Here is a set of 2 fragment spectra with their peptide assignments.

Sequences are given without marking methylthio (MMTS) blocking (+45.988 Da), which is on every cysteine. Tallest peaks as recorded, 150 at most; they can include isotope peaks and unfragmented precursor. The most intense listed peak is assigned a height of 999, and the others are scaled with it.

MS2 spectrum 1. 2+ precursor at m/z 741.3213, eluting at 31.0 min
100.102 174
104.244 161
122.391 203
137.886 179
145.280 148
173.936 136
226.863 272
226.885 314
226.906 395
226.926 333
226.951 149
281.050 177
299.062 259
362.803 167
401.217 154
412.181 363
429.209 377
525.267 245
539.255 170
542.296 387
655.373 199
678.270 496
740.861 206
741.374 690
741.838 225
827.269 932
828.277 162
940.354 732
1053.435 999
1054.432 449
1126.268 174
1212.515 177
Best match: SGANVLICGPNGCGK
Estimated probability: 90%
Ions assigned: 1053.435: y10; 827.269: y8; 940.354: y9; 678.270: y7; 1054.432: y10 isotope; 542.296: b6; 429.209: b5; 412.181: b5-NH3; 525.267: b6-NH3; 655.373: b7; 828.277: y8 isotope; 401.217: a5

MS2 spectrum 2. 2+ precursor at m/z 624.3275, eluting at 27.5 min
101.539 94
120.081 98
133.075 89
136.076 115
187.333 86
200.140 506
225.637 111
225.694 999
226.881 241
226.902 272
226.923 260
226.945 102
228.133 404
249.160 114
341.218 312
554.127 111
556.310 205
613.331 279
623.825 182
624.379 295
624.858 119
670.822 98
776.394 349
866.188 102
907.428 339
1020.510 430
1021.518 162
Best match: NILMYGPPGTGK
Estimated probability: 90%
Ions assigned: 200.140: a2; 1020.510: y10; 228.133: b2; 776.394: y8; 907.428: y9; 341.218: b3; 613.331: y7; 556.310: y6; 1021.518: y10 isotope; 136.076: imm. Y

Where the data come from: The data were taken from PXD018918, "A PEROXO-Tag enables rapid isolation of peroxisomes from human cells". Species: Homo sapiens. Recorded for this sample: strain: HEK293T; material: peroxisome immunoprecipitate; extract: anti-HA immunoprecipitation (PEROXO-IP); pool: Control-PEROXO and HA-PEROXO cells combined, high pH fractionated. The protein sample was treated with trypsin for digestion. Note that the data were acquired on Q Exactive HF-X with HCD fragmentation.